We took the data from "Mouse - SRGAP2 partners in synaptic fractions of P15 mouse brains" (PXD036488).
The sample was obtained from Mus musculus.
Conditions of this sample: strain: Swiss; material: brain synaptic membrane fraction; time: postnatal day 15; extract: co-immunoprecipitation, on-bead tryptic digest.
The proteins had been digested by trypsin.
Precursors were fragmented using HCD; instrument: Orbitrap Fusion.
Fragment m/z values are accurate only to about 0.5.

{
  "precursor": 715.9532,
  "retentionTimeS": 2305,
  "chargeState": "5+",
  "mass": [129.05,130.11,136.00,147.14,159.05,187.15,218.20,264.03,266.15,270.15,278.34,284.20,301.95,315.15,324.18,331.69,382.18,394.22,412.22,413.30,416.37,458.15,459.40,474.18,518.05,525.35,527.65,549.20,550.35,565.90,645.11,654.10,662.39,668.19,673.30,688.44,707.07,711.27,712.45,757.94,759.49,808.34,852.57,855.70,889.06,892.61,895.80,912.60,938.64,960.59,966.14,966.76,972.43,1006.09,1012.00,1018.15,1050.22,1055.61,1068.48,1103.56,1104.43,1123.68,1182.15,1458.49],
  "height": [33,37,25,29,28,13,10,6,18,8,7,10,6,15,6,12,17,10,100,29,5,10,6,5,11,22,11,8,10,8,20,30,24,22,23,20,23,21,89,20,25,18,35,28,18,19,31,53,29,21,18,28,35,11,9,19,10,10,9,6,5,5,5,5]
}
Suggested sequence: [+42.0106]-SARTPLPTVNERDTENHTSVDGYTETHIPPAK
Probability: 0.98
Lower-ranked matches: none
Formula: C152H239N45O55
Monoisotopic mass: 3574.7288 Da
Precursor error: +0.2 ppm
Bond coverage: 15 of 31
Protein match: Serine/threonine-protein kinase MARK1 (Mark1, Q8VHJ5)
Residues: 2-33
Protein's organism: Mus musculus
Neutral mass: 3574.730 Da
Order not fixed by the main ion series: A2-T4, L6-N16, S19-D21, G22-T24
Assignments:
129.05,y1-H2O
130.11,b1
136.00,imm. Y
147.14,y1
218.20,y2
278.34,b5 2+
315.15,y3
331.69,y6 2+
382.18,y7 2+
394.22,y4-H2O
412.22,y4
413.30,y4 isotope
458.15,b4
525.35,y5
662.39,y6
712.45,prec-H2O 5+
757.94,y14 2+
808.34,y15 2+
892.61,y8
895.80,b24 3+
912.60,b16 2+
938.64,b25 3+
972.43,b26 3+ or b17-H2O 2+
1018.15,b27 3+
1055.61,b28 3+
1182.15,b21 2+